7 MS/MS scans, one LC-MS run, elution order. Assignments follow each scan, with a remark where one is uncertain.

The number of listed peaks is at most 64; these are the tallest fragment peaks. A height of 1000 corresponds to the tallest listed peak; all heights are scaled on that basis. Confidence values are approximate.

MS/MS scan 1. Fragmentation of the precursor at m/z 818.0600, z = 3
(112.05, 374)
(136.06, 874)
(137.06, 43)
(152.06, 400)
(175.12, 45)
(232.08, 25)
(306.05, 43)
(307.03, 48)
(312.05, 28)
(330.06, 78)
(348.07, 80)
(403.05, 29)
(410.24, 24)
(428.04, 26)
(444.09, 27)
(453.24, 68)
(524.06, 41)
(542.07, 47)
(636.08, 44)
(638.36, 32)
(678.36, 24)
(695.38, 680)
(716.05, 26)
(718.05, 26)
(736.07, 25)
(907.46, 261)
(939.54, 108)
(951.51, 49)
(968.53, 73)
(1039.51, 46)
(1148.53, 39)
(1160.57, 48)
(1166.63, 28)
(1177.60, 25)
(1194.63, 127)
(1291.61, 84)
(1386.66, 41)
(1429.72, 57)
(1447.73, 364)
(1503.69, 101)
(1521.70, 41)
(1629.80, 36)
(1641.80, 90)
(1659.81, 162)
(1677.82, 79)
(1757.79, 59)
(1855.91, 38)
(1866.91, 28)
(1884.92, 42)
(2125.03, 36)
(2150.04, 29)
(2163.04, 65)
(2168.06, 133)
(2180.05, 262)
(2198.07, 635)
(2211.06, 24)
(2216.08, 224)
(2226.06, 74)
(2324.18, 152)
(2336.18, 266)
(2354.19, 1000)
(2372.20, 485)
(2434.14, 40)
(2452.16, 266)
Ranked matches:
* (+304.21)-GHAGGQRPEPSS(+79.97)PDGPAPPTR [80%]
* (+304.21)-GHAGGQRPEPS(+79.97)SPDGPAPPTR [10%]
What each peak is (first sequence): {"695.38": "y7+", "1447.73": "b12-H3PO4+", "2452.16": "precursor+", "907.46": "y9+", "1659.81": "b14-H3PO4+", "1194.63": "b9+", "968.53": "b7+", "453.24": "y4-NH3+", "1757.79": "b14+", "951.51": "b7-NH3+", "1160.57": "y12-H3PO4+", "175.12": "y1+", "1884.92": "b17-H3PO4+", "1386.66": "y14-H3PO4+", "1855.91": "y19-H3PO4+", "638.36": "y6+", "1166.63": "a9+", "1177.60": "b9-NH3+", "678.36": "y7-NH3+"}

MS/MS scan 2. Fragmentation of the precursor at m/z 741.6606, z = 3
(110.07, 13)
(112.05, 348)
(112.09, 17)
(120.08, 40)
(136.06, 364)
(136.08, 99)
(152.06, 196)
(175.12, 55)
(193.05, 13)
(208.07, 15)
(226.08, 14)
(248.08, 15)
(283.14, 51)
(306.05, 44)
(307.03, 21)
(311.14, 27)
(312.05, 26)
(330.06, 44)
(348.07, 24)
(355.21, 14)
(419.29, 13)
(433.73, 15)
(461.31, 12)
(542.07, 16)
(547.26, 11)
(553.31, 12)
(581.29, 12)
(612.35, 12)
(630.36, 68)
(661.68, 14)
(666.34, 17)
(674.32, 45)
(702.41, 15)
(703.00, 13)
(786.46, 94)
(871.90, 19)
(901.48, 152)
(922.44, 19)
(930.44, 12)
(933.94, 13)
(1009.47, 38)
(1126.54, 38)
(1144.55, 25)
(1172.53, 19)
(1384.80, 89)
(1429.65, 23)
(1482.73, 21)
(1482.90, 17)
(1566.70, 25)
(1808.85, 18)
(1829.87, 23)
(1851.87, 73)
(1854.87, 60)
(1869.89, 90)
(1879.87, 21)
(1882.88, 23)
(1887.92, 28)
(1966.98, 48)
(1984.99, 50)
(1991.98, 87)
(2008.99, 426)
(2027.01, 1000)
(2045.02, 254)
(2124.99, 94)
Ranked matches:
* (+304.21)-RHS(+79.97)SGS(+79.97)MDDRPSISAR [30%]
* (+304.21)-RHSS(+79.97)GS(+79.97)MDDRPSISAR [30%]
* (+304.21)-RHS(+79.97)S(+79.97)GSMDDRPSISAR [25%]
What each peak is (first sequence): {"901.48": "y8+", "786.46": "y7+", "630.36": "y6+", "175.12": "y1+", "112.09": "immonium R-NH3", "110.07": "immonium H", "612.35": "y6-H2O+", "461.31": "b1+"}

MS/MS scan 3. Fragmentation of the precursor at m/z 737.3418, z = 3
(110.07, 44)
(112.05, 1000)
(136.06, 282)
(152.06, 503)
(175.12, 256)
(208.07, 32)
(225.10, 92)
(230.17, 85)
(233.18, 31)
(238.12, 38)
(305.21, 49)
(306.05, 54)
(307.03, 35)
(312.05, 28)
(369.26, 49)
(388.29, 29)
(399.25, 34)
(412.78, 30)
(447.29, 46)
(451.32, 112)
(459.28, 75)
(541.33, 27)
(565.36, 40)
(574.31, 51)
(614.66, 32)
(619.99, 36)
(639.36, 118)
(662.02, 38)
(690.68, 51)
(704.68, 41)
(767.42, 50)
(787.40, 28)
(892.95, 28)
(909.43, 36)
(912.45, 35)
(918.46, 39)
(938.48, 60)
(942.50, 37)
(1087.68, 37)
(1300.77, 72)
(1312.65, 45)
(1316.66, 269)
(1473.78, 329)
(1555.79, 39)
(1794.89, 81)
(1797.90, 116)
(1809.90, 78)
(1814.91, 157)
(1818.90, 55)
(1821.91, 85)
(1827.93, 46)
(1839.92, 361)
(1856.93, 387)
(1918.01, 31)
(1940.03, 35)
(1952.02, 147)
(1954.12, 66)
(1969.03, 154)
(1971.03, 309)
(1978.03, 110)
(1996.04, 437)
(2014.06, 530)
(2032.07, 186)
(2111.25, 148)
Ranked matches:
* (+304.21)-K(+304.21)SS(+79.97)TS(+79.97)FDDDAGRR [55%]
* (+304.21)-K(+304.21)SS(+79.97)T(+79.97)SFDDDAGRR [20%]
* (+304.21)-K(+304.21)S(+79.97)STS(+79.97)FDDDAGRR [5%]
What each peak is (first sequence): {"175.12": "y1+", "459.28": "y4+", "574.31": "y5+", "305.21": "tag ion", "369.26": "b1++", "447.29": "b3-H3PO4++", "704.68": "precursor-H3PO4+++", "412.78": "b2++"}

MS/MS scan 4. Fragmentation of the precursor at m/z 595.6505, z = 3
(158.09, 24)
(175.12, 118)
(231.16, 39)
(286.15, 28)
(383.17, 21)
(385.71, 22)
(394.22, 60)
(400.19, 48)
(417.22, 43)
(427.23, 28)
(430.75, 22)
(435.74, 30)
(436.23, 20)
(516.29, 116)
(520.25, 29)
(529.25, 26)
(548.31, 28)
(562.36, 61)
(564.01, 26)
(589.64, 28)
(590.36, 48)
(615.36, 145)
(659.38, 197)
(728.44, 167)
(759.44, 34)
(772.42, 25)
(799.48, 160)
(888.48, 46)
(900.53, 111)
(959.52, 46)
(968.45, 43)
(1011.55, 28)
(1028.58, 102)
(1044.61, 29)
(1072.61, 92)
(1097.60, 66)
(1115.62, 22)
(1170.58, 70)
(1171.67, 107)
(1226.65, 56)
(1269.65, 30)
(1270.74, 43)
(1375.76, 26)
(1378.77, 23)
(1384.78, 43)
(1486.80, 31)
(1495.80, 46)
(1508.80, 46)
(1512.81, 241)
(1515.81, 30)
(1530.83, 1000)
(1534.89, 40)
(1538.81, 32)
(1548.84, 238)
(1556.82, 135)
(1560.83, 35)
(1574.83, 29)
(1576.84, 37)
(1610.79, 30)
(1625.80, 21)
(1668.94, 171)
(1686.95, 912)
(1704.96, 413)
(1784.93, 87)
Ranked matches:
* (+304.21)-RES(+79.97)QTALVVNQR [99%]
Chemical formula: C65[13C]7H127N22[15N]2O26P
Bond coverage: 10 of 11
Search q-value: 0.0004
Order not fixed by the main ion series: N10-Q11
What each peak is: {"659.38": "b3-H3PO4+", "728.44": "y6+", "799.48": "y7+", "615.36": "y5+", "175.12": "y1+", "516.29": "y4+", "900.53": "y8+", "1171.67": "b8-H3PO4+", "1028.58": "y9+", "1072.61": "b7-H3PO4+", "1784.93": "precursor+", "1170.58": "b7+", "1097.60": "y10-H3PO4+", "562.36": "a2+", "394.22": "b4-H3PO4++", "1226.65": "y11-H3PO4+", "590.36": "b2+", "400.19": "y3-NH3+", "959.52": "b6-H3PO4+", "888.48": "b5-H3PO4+", "1384.78": "b10-H3PO4+", "417.22": "y3+", "968.45": "b5-H2O+", "1270.74": "b9-H3PO4+", "231.16": "b1++", "1269.65": "b8+", "520.25": "b6-H2O++", "589.64": "precursor-H2O+++", "1011.55": "y9-NH3+", "286.15": "y2-NH3+", "529.25": "b6++", "158.09": "y1-NH3+"}

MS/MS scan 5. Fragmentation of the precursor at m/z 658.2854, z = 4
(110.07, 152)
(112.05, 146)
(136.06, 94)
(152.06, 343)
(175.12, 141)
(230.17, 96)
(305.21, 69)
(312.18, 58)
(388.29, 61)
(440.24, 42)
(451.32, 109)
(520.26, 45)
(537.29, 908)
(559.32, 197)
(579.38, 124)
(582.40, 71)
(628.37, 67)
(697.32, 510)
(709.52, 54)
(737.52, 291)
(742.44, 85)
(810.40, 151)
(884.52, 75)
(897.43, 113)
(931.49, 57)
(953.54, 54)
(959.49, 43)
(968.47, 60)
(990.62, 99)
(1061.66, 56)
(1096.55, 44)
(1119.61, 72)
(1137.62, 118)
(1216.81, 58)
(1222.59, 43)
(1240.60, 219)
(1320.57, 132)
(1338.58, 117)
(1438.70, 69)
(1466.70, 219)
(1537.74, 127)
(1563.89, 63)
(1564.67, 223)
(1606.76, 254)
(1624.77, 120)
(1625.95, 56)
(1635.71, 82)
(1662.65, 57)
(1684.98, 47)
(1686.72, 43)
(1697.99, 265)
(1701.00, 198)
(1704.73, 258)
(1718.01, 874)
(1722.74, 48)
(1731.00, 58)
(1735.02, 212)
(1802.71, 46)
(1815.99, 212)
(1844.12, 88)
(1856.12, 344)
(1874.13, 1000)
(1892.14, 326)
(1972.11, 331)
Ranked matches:
* (+304.21)-AGGS(+79.97)PASYHGS(+79.97)PEASLC(+57.02)PQHR [45%]
* (+304.21)-AGGS(+79.97)PAS(+79.97)YHGSPEASLC(+57.02)PQHR [35%]
* (+304.21)-AGGS(+79.97)PASY(+79.97)HGSPEASLC(+57.02)PQHR [10%]
* (+304.21)-AGGSPAS(+79.97)YHGS(+79.97)PEASLC(+57.02)PQHR [5%]
What each peak is (first sequence): {"537.29": "y4+", "697.32": "y5+", "1564.67": "b13-H3PO4+", "559.32": "b4-H3PO4+", "110.07": "immonium H", "810.40": "y6+", "175.12": "y1+", "1338.58": "b11-H3PO4+", "897.43": "y7+", "1635.71": "b14-H3PO4+", "305.21": "tag ion", "968.47": "y8+", "312.18": "y2+", "1662.65": "b13+", "1722.74": "b15-H3PO4+", "1802.71": "b15-H2O+", "520.26": "y4-NH3+", "440.24": "y3+"}

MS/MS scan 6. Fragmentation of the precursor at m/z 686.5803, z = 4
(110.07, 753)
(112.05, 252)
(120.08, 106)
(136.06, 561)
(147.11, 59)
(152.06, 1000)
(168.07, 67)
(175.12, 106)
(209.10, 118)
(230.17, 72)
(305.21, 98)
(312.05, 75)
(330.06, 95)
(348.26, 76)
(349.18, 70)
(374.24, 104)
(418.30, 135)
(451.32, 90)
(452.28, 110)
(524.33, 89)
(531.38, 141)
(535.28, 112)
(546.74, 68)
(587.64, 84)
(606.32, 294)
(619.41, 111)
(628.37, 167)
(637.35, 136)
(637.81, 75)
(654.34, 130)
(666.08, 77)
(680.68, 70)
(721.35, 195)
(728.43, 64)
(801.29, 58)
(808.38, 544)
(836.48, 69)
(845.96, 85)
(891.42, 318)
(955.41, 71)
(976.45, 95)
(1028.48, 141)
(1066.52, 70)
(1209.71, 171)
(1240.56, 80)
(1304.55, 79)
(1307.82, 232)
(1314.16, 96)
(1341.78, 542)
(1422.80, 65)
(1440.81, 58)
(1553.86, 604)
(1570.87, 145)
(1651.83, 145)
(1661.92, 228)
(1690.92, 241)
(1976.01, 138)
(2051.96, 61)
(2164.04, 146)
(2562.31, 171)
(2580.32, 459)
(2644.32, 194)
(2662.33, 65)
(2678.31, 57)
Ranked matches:
* (+304.21)-ILVSSSRPQS(+79.97)PDHM(+15.99)SDASVSSR [70%]
* (+304.21)-ILVS(+79.97)SSRPQSPDHM(+15.99)SDASVSSR [15%]
* (+304.21)-ILVSS(+79.97)SRPQSPDHM(+15.99)SDASVSSR [5%]
What each peak is (first sequence): {"110.07": "immonium H", "1553.86": "b12-H3PO4+", "808.38": "y8+", "1341.78": "b10-H3PO4+", "891.42": "y9-CH4SO+", "606.32": "y6+", "1690.92": "b13-H3PO4+", "721.35": "y7+", "628.37": "b9-NH3++", "1651.83": "b12+", "1028.48": "y10-CH4SO+", "531.38": "b2+", "418.30": "b1+", "535.28": "y5+", "175.12": "y1+", "305.21": "tag ion", "524.33": "b7++", "845.96": "b13-H3PO4++", "1240.56": "y12-CH4SO+", "1304.55": "y12+", "955.41": "y9+", "349.18": "y3+", "546.74": "y10++"}

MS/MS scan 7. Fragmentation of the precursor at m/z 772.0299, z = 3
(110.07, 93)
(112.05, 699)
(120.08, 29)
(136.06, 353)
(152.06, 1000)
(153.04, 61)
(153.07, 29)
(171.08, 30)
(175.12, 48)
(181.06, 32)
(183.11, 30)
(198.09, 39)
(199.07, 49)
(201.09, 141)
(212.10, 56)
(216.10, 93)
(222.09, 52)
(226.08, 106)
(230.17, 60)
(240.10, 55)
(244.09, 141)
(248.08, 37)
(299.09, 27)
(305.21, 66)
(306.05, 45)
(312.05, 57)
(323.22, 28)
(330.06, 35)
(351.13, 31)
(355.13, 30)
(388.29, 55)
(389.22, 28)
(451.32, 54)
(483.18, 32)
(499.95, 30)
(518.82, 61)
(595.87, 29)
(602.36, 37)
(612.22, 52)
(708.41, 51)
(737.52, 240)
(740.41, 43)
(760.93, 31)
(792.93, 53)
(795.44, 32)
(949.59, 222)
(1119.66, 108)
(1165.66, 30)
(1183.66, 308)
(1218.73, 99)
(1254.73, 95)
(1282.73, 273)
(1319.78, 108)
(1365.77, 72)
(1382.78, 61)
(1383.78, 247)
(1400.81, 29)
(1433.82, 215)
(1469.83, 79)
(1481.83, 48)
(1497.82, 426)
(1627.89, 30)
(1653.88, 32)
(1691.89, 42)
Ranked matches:
* (+304.21)-K(+304.21)PDSM(+15.99)VTNSS(+79.97)TENEA [60%]
* (+304.21)-K(+304.21)PDSM(+15.99)VTNSST(+79.97)ENEA [30%]
What each peak is (first sequence): {"1497.82": "b8+", "1183.66": "b5+", "1282.73": "b6+", "1383.78": "b7+", "737.52": "b1+", "949.59": "b3+", "1433.82": "b8-CH4SO+", "201.09": "y2-H2O+", "1319.78": "b7-CH4SO+", "1119.66": "b5-CH4SO+", "1218.73": "b6-CH4SO+", "1254.73": "a6+", "1469.83": "a8+", "1365.77": "b7-H2O+", "305.21": "tag ion", "518.82": "b4++", "792.93": "b9++", "740.41": "b8-H2O++", "1653.88": "b10-H3PO4+", "1165.66": "b5-H2O+"}

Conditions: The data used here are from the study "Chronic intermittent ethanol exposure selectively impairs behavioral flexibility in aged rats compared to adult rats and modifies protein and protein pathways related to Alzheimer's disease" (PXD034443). Derived from Rattus norvegicus. Sample conditions: material: hippocampus; time: young adult (8 weeks old at start); extract: phosphopeptide enrichment; tmt mix: ethanol gavage and water gavage rats; fraction: 10. Proteolysis was carried out with trypsin. The measurements were made on Q Exactive HF.